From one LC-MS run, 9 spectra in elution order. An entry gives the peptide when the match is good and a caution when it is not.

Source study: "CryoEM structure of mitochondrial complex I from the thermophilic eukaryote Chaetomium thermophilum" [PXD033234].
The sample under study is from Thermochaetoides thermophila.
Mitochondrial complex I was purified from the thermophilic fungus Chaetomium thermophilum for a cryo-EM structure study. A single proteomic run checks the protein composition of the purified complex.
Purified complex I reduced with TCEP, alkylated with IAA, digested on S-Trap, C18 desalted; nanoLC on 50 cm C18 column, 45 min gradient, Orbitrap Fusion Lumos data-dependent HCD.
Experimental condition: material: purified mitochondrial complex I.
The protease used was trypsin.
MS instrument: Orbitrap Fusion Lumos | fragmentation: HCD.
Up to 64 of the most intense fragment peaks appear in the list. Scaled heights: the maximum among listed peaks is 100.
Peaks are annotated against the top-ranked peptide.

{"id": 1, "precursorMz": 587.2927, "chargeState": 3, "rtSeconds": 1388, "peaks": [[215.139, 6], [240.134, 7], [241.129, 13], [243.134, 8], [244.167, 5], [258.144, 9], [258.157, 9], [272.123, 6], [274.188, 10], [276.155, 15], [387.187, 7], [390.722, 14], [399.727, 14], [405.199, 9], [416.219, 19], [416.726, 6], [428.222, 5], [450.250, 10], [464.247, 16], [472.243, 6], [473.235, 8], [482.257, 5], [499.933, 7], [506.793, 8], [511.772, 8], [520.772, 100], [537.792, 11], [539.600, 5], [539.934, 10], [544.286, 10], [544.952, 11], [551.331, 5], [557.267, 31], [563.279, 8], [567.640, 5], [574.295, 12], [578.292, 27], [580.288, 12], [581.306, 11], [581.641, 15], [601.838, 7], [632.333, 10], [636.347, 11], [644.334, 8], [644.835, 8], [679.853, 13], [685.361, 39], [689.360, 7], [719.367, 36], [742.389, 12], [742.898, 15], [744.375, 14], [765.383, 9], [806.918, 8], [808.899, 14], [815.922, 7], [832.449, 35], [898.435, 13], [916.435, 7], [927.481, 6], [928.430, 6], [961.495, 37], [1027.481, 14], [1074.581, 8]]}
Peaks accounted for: 416.219 [y7^2]; 276.155 [y2]; 744.375 [y14^2]; 808.899 [y15^2]; 679.853 [y13^2]; 742.389 [y6-H2O]; 580.288 [y11^2]; 539.934 [y15^3 13C]; 258.144 [y2-H2O]; 644.835 [y12^2 13C]; 563.279 [y16^3]; 644.334 [y12^2]; 689.360 [y5]; 387.187 [y3-NH3]; 272.123 [b3]; 928.430 [b10]; 539.600 [y15^3]
Leading candidate: AAEEAKAAADAAERQEK picked at isotope +1 (confidence 0.99)
Backbone bonds with an ion: 9 of 16 | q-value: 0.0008 | Observed mass: 1758.856 Da (M+1 peak)

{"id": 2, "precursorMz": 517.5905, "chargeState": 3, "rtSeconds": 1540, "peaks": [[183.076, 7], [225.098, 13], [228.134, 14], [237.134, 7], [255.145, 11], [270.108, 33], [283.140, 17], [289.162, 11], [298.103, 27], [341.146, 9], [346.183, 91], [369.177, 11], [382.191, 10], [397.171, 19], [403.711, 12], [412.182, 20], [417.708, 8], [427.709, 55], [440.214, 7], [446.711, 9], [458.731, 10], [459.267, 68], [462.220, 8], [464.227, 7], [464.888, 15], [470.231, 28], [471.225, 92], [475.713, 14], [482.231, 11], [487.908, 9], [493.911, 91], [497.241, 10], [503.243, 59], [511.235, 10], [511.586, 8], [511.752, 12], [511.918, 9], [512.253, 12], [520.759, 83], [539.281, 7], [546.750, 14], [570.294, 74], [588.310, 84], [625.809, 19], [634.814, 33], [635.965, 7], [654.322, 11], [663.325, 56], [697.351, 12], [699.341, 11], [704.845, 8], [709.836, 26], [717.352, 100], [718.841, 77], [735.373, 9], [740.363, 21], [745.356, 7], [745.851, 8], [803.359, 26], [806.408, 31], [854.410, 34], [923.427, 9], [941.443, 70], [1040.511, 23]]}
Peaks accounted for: 717.352 [y7]; 471.225 [y9^2]; 346.183 [y4]; 493.911 [y15^3]; 588.310 [y6]; 520.759 [y10^2]; 570.294 [y11^2]; 941.443 [y9]; 459.267 [y5]; 663.325 [y13^2]; 427.709 [y8^2]; 854.410 [y8]; 634.814 [y12^2]; 270.108 [T[Dehydrated]GE internal]; 470.231 [y14^3]; 1040.511 [y10]; 740.363 [y15^2]; 412.182 [b5]; 625.809 [y12-H2O^2]; 283.140 [b4]; 546.750 [b11^2]; 228.134 [LGG internal]; 225.098 [SH internal]; 697.351 [b8]; 512.253 [prec-NH3^3 13C]; 511.752 [y10-H2O^2]; 482.231 [b10^2]; 255.145 [a4]; 654.322 [y13-H2O^2]; 289.162 [y3]; 699.341 [y7-H2O]; 369.177 [T[Dehydrated]GEV internal]; 511.918 [prec-NH3^3]; 923.427 [y9-H2O]; 341.146 [AT[Dehydrated]GE internal]; 462.220 [y9-H2O^2]; 417.708 [b9^2]; 704.845 [y14^2]; 511.586 [prec-H2O^3]
Leading candidate: AAT[Dehydrated]GEVVSHEELGGGR (confidence 0.75); or AATGE[Dehydrated]VVSHEELGGGR (confidence 0.10)
Observed mass: 1549.750 Da

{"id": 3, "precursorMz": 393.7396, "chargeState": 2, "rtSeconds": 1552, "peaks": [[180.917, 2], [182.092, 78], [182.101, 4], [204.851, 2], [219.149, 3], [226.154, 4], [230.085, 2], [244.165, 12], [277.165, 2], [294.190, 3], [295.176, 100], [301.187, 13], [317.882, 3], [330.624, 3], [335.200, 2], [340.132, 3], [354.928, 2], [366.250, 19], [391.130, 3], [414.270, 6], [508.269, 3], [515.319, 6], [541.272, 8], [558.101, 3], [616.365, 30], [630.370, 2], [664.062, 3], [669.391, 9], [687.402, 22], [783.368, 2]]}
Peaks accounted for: 616.365 [y6]; 687.402 [y7]; 301.187 [y3]; 244.165 [y2]; 669.391 [y7-H2O]; 414.270 [y4]; 515.319 [y5]; 226.154 [y2-H2O]; 335.200 [y7-H2O^2]
Leading candidate: VATTLGPK (confidence 0.99)
Backbone bonds with an ion: 6 of 7 | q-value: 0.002 | Observed mass: 785.465 Da

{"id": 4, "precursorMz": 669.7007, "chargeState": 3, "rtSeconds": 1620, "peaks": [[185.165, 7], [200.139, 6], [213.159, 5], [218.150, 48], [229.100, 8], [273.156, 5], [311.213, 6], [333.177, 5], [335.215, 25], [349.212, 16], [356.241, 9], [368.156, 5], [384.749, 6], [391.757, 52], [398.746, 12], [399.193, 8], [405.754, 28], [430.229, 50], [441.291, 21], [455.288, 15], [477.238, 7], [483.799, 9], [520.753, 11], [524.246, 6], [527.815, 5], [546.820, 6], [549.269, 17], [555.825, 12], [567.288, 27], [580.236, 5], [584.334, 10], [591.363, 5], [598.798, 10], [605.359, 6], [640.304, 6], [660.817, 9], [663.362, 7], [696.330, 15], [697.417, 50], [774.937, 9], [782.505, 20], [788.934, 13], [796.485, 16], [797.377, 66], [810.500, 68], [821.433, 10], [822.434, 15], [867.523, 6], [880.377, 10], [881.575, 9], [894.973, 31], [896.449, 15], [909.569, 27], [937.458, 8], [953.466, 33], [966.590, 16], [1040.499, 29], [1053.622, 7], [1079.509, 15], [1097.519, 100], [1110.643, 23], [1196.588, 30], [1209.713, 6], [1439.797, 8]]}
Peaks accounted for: 1097.519 [y11]; 810.500 [b7]; 797.377 [y7]; 430.229 [y4]; 697.417 [b6]; 218.150 [y2]; 953.466 [y9]; 894.973 [b17^2]; 1196.588 [y12]; 1040.499 [y10]; 405.754 [b7^2]; 909.569 [b8]; 567.288 [y5]; 1110.643 [b11]; 782.505 [a7]; 549.269 [y11^2]; 349.212 [b6^2]; 966.590 [b9]; 896.449 [y8]; 455.288 [b8^2]; 1079.509 [y11-H2O]; 696.330 [y6]; 788.934 [b15^2]; 555.825 [b11^2]; 520.753 [y10^2]; 598.798 [y12^2]; 584.334 [b5]; 356.241 [b3]; 881.575 [a8]; 483.799 [b9^2]; 399.193 [y7^2]; 1439.797 [b14]; 229.100 [PM internal]; 185.165 [IV-CO internal]; 663.362 [prec-H2O^3]; 1053.622 [b10]; 477.238 [y9^2]; 1209.713 [b12]; 546.820 [b11-H2O^2]; 605.359 [b12^2]; 200.139 [b2]; 368.156 [TEH internal]; 333.177 [y3]; 213.159 [IV internal]
Leading candidate: AKRPMIIVGSGVTEHPDAK picked at isotope +1 (confidence 0.99)
Backbone bonds with an ion: 15 of 18 | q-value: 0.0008 | Observed mass: 2006.080 Da (M+1 peak)

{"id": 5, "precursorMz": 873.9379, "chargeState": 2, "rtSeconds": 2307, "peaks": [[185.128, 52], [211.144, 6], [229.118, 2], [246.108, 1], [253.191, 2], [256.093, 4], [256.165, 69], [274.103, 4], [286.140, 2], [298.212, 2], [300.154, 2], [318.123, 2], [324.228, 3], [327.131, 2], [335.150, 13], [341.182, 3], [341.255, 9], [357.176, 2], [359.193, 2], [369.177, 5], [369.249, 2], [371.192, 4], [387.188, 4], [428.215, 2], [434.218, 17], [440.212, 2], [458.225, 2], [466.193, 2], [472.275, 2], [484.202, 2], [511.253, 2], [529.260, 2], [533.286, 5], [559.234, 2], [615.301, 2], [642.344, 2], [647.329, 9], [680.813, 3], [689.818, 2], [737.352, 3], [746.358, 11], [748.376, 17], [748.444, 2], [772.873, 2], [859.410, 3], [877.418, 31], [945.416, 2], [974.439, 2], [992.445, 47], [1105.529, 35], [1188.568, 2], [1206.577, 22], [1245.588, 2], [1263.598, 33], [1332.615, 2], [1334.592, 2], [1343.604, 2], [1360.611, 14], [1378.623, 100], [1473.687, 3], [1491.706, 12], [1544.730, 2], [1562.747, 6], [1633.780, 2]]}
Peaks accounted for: 1378.623 [y12]; 256.165 [b3]; 185.128 [b2]; 992.445 [y8]; 1105.529 [y9]; 1263.598 [y11]; 877.418 [y7]; 1206.577 [y10]; 434.218 [y3]; 748.376 [y6]; 1360.611 [y12-H2O]; 335.150 [y2]; 1491.706 [y13]; 746.358 [y13^2]; 647.329 [y5]; 341.255 [a4]; 1562.747 [y14]; 533.286 [y4]; 274.103 [N[Deamidated]GT internal]; 256.093 [N[Deamidated]GT-H2O internal]; 387.188 [LN[Deamidated]GT internal]; 371.192 [AALN[Deamidated] internal]; 859.410 [y7-H2O]; 680.813 [y12-H2O^2]; 1473.687 [y13-H2O]; 737.352 [y13-H2O^2]; 1245.588 [y11-H2O]; 772.873 [y14-H2O^2]; 1544.730 [y14-H2O]; 689.818 [y12^2]; 318.123 [y2-NH3]; 229.118 [LN[Deamidated] internal]; 1633.780 [y15]; 974.439 [y8-H2O]; 369.249 [b4]; 286.140 [LN[Deamidated]G internal]; 357.176 [ALN[Deamidated]G internal]; 1188.568 [y10-H2O]; 300.154 [ALN[Deamidated] internal]; 642.344 [b7]
Leading candidate: IAALN[Deamidated]GTLDETNVVC[Carbamidomethyl]R (confidence 0.99)
Backbone bonds with an ion: 14 of 15 | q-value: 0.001 | Observed mass: 1745.861 Da

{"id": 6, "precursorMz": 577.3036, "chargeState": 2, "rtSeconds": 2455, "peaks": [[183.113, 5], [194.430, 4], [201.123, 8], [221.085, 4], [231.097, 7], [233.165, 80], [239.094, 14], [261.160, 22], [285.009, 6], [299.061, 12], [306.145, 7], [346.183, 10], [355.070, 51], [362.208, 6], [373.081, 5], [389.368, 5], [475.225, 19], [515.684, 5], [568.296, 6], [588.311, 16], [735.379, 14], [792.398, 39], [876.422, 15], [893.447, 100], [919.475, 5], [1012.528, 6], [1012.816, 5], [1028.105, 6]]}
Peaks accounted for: 893.447 [y8]; 233.165 [a2]; 792.398 [y7]; 261.160 [b2]; 475.225 [y4]; 588.311 [y5]; 876.422 [y8-NH3]; 735.379 [y6]; 346.183 [y3]; 306.145 [TGF internal]; 362.208 [b3]; 568.296 [prec-H2O^2]
Leading candidate: FITGFLEGRN (confidence 0.99)
Backbone bonds with an ion: 6 of 9 | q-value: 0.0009 | Observed mass: 1152.593 Da

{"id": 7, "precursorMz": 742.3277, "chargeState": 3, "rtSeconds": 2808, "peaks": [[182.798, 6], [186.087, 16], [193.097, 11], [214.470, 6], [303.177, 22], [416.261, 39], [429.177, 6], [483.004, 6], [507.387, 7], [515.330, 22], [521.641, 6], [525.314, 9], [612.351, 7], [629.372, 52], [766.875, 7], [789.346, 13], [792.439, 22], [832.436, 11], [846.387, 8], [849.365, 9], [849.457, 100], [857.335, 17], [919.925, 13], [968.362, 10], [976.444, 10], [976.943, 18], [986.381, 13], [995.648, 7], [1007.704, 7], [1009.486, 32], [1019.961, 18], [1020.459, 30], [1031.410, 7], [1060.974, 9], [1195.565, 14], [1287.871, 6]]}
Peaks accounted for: 849.457 [y7]; 629.372 [y5]; 416.261 [y3]; 1009.486 [y8]; 303.177 [y2]; 515.330 [y4]; 792.439 [y6]; 186.087 [b2]; 1195.565 [y9]; 832.436 [y7-NH3]; 612.351 [y5-NH3]
Leading candidate: NASNFLTEEWC[Carbamidomethyl]GYNVLQR + an aluminium ion in place of three protons (+23.958 Da) (site open) (confidence 0.90)
Observed mass: 2223.961 Da

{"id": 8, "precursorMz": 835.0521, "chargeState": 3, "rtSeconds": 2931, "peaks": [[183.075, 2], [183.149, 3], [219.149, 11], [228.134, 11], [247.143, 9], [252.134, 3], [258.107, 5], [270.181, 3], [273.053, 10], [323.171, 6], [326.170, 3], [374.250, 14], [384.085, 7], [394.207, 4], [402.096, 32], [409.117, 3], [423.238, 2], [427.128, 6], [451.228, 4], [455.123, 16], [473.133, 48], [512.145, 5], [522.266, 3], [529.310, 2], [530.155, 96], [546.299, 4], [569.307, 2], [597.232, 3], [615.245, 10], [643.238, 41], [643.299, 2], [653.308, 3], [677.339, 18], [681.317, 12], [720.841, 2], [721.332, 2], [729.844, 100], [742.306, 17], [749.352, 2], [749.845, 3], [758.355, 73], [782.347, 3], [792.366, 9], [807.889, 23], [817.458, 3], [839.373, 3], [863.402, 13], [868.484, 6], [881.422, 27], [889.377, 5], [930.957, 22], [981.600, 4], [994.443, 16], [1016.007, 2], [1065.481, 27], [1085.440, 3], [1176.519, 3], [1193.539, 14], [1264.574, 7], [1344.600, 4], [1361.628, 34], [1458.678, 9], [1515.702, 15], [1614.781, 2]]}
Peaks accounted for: 729.844 [y14^2]; 530.155 [b5]; 758.355 [y15^2]; 473.133 [b4]; 643.238 [b6]; 1361.628 [y13]; 402.096 [b3]; 881.422 [y17^2]; 1065.481 [y10]; 807.889 [y16^2]; 930.957 [y18^2]; 677.339 [y6]; 742.306 [b7]; 455.123 [b4-H2O]; 994.443 [y9]; 1515.702 [y15]; 374.250 [y3]; 1193.539 [y11]; 863.402 [y8]; 681.317 [y13^2]; 219.149 [VF-CO internal]; 615.245 [a6]; 273.053 [b2]; 1458.678 [y14]; 247.143 [VF internal]; 792.366 [y7]; 1264.574 [y12]; 384.085 [b3-H2O]; 323.171 [GPPA internal]; 512.145 [b5-H2O]; 889.377 [b8]; 258.107 [EAG internal]; 394.207 [PPAQ internal]; 546.299 [y5]; 1344.600 [y13-NH3]; 1176.519 [y11-NH3]; 749.845 [y15-NH3^2]; 252.134 [GPP internal]; 270.181 [GIV internal]; 720.841 [y14-H2O^2]; 721.332 [y14-NH3^2]; 749.352 [y15-H2O^2]; 1016.007 [y20^2]; 1614.781 [y16]
Leading candidate: C[Pyro-carbamidomethyl]EEAGIVFVGPPAQAMADMGDKAR (confidence 0.75); or anything else (confidence 0.25)
Observed mass: 2502.134 Da

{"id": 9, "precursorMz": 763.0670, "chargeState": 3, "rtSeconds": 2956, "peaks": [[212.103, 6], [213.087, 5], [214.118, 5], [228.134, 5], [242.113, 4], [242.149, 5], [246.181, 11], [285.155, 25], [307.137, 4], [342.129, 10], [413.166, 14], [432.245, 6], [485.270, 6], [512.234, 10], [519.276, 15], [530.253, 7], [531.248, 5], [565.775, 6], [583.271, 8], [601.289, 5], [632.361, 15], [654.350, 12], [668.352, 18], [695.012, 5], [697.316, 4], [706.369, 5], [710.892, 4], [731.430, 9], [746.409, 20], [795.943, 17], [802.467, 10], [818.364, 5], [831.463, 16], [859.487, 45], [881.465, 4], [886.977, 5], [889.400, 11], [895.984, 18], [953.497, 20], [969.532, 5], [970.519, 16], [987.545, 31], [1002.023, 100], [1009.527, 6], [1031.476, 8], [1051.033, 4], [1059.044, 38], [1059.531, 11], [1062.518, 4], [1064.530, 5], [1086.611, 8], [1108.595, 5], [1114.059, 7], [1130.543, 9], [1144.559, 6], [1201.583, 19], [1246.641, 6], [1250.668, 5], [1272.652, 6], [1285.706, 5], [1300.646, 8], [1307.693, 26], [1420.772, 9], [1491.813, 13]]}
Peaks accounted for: nothing assigned
Leading candidate: not identified
Observed mass: 2286.179 Da